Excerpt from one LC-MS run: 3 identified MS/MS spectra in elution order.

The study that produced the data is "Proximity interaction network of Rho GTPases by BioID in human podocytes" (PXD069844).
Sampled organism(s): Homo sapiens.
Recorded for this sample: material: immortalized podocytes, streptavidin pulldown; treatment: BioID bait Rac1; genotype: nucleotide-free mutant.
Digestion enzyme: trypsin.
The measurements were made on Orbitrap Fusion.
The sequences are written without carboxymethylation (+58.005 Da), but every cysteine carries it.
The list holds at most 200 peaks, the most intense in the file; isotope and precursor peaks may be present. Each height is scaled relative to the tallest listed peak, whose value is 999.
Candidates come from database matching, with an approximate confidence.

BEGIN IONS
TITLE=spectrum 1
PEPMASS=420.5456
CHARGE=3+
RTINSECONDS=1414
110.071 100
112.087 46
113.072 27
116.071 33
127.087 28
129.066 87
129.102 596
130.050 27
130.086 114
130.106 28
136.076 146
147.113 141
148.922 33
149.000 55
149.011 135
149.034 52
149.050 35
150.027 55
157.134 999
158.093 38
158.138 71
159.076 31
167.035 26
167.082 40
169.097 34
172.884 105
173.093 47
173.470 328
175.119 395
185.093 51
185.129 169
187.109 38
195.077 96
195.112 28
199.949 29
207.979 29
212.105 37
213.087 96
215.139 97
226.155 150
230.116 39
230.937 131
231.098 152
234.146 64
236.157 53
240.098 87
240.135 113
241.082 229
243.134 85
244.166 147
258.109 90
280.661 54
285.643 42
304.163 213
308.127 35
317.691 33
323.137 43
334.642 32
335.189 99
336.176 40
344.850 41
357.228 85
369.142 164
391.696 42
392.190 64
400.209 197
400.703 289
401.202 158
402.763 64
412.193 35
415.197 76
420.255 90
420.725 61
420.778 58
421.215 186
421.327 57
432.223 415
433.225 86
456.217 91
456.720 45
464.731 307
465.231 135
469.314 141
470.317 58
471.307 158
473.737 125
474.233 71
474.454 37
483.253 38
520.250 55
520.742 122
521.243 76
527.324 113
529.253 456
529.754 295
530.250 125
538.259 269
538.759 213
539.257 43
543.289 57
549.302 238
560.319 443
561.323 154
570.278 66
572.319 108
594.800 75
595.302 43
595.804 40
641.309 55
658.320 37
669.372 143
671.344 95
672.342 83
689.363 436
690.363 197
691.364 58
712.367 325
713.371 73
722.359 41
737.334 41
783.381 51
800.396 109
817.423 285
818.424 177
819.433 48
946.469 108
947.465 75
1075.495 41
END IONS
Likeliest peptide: ALEEQEKQER 99%
Chemical formula: C51H86N16O21
Share of listed intensity explained: 52%
Species: Homo sapiens
Explained peaks: y1 = 175.119; y2 = 304.163; y3 = 432.223; y4 = 560.319; y4^2+ = 280.661; y5 = 689.363; y6 = 817.423; y7 = 946.469; y7^2+ = 473.737; y8 = 1075.495; y8^2+ = 538.259; y9^2+ = 594.800; b2 = 185.129; y1-NH3 = 158.093; y3-NH3 = 415.197; y4-NH3 = 543.289; y5-H2O = 671.344; y5-H2O^2+ = 336.176; y6-NH3 = 800.396; y6-H2O^2+ = 400.209; y6-NH3^2+ = 400.703; y7-H2O^2+ = 464.731; y8-H2O^2+ = 529.253; a2 = 157.134; internal LE-CO = 215.139; internal EQ-CO = 230.116; internal EQ-H2O = 240.098; internal LE = 243.134; internal EQ = 258.109; Imm-R-NH3 = 112.087; a2 13C = 158.138; y6-NH3^2+ 13C = 401.202; y3 13C = 433.225; y7-H2O^2+ 13C = 465.231; y8-H2O^2+ 13C = 529.754; y8^2+ 13C = 538.759; y8^2+ 13C2 = 539.257; y4 13C = 561.323; y9^2+ 13C = 595.302; y9^2+ 13C2 = 595.804; y5-H2O 13C = 672.342; y5 13C = 690.363; y5 13C2 = 691.364; y6 13C = 818.424; y6 13C2 = 819.433; y7 13C = 947.465

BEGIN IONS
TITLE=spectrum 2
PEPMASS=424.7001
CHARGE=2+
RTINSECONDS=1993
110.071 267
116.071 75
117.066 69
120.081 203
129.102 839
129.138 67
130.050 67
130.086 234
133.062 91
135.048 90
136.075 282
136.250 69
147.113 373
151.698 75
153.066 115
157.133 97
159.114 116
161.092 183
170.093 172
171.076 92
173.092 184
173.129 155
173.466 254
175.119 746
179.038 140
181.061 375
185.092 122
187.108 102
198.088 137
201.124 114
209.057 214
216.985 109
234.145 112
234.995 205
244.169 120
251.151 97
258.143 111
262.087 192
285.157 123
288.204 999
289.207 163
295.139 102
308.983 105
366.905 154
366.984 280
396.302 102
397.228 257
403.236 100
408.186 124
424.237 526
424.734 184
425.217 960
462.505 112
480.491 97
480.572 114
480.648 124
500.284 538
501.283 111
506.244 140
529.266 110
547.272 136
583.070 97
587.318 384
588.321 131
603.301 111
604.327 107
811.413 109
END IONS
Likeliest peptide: NM[Oxidation]SPDLR 99%
Chemical formula: C33H57N11O13S
Share of listed intensity explained: 27%
Species: Homo sapiens
Explained peaks: y1 = 175.119; y2 = 288.204; y3 = 403.236; y4 = 500.284; y5 = 587.318; b2 = 262.087; y5-H2O^2+ = 285.157; b2-CH4SO = 198.088; y2 13C = 289.207; y4 13C = 501.283; y5 13C = 588.321

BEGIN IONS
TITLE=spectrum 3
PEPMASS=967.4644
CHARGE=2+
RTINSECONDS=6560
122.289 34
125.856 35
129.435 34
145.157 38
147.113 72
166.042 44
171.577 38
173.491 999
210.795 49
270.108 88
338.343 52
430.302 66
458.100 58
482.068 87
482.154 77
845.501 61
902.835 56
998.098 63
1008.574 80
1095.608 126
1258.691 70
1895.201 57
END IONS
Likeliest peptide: GTEICNYSYSNTILAVK 90%
Chemical formula: C84H132N20O30S
Share of listed intensity explained: 22%
Species: Homo sapiens
Explained peaks: y1 = 147.113; y4 = 430.302; y8 = 845.501; y9 = 1008.574; y10 = 1095.608; b3-H2O = 270.108